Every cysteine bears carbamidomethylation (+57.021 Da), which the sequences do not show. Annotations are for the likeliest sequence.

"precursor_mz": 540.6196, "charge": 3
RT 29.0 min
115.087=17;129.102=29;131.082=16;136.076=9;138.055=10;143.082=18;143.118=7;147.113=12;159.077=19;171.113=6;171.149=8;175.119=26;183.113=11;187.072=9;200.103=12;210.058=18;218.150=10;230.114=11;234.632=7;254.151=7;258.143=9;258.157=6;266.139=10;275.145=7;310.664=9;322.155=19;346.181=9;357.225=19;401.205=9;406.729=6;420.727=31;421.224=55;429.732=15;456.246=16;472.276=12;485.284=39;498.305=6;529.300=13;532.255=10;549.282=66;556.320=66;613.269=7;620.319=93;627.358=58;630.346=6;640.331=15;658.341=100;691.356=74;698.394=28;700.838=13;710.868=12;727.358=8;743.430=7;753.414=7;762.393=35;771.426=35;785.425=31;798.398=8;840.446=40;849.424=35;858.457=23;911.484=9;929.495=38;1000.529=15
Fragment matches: 175.119 -> y1, 322.155 -> y2, 421.224 -> y3, 549.282 -> y4, 275.145 -> y4 2+, 620.319 -> y5, 310.664 -> y5 2+, 691.356 -> y6, 346.181 -> y6 2+, 762.393 -> y7, 849.424 -> y8, 258.143 -> b2, 472.276 -> b4, 529.300 -> b5, 658.341 -> b6, 771.426 -> b7, 858.457 -> b8, 429.732 -> b8 2+, 929.495 -> b9, 1000.529 -> b10, 258.157 -> y2-CH4SO, 357.225 -> y3-CH4SO, 485.284 -> y4-CH4SO, 532.255 -> y4-NH3, 556.320 -> y5-CH4SO, 627.358 -> y6-CH4SO, 698.394 -> y7-CH4SO, 785.425 -> y8-CH4SO, 640.331 -> b6-H2O, 753.414 -> b7-H2O, 840.446 -> b8-H2O, 420.727 -> b8-H2O 2+, 911.484 -> b9-H2O, 456.246 -> b9-H2O 2+, 630.346 -> a6, 743.430 -> a7, 115.087 -> internal AA-CO, 131.082 -> internal SA-CO, 143.082 -> internal AA, 143.118 -> internal IG-CO, 159.077 -> internal SA, 171.113 -> internal IG, 187.072 -> internal GE, 200.103 -> internal AQ, 230.114 -> internal SAA, 401.205 -> internal ETIG
Suggested sequence: KETIGEISAAAQVM(+15.99)R - secure, 99%
Calculated mass: 1618.8349 Da | Precursor mass error: +1.3 ppm | Share of listed intensity explained: 86% | Cleavages seen: 12 of 14 | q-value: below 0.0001 | Protein's organism: Cupriavidus necator | Measured neutral mass: 1618.837 Da

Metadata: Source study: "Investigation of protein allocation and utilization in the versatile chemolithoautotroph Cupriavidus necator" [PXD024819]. Source organism: Cupriavidus necator H16. Recorded for this sample: strain: H16 (DSM 428); genome: GCA_000009285.2; material: whole cells; setting: chemostat steady state; medium: minimal medium, ammonium limitation (fructose carbon source); dilution rate: 0.25 per hour. Cleaved with trypsin. Note that the data were acquired on Q Exactive HF with HCD fragmentation.